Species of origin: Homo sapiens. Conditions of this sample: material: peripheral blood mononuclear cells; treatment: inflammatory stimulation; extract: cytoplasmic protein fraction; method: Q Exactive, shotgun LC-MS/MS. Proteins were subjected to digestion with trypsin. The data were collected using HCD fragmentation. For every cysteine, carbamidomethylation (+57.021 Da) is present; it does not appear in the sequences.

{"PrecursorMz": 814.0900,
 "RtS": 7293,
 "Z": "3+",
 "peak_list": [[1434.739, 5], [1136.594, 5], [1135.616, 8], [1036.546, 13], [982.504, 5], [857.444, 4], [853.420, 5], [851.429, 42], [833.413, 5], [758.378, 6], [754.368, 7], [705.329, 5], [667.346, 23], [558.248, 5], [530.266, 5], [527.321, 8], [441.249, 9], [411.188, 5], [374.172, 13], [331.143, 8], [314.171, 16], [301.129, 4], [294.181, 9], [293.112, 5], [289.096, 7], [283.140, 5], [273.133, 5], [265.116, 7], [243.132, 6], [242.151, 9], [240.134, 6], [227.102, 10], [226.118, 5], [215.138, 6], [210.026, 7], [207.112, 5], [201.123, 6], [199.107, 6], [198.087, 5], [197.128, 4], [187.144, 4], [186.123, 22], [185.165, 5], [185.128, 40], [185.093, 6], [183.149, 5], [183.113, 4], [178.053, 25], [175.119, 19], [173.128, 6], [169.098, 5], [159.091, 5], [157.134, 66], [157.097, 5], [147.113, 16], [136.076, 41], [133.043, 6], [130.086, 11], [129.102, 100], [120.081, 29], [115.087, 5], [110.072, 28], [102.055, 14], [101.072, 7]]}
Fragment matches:
102.055 → E immonium
120.081 → F immonium
129.102 → y(1)-H2O
130.086 → y(1)-NH3
133.043 → C(cam) immonium
136.076 → Y immonium
147.113 → y(1)
157.097 → internal-VG
157.134 → a(2)
185.093 → internal-PS
185.128 → b(2)
186.123 → internal-GK
199.107 → internal-PE-CO
215.138 → internal-LE-CO
227.102 → internal-PE
243.132 → internal-LE
265.116 → internal-EY-CO
289.096 → internal-ACG
293.112 → internal-EY
294.181 → y(2)
314.171 → b(3)
331.143 → internal-CGI
374.172 → internal-PEF
411.188 → internal-PSPE
441.249 → y(3)
530.266 → b(5)-H2O
667.346 → y(5)
705.329 → internal-PSPEFF
833.413 → y(7)-H2O
851.429 → y(7)
1036.546 → y(9)
1135.616 → y(10)
Best match: ALEYACGIKAEVVGKPSPEFFK (99%)
Modifications: only the fixed ones
Molecular formula: C113H174N26O32S
Error: -1.1 ppm
Explained intensity: 71%
Protein: Phospholysine phosphohistidine inorganic pyrophosphate phosphatase (LHPP, Q9H008)
Residues: 175-196
Organism: Homo sapiens
Neutral mass: 2439.248 Da
Residues the ladder does not order: A1-L2, Y4-V12, G14-K15, P16-S17, P18-E19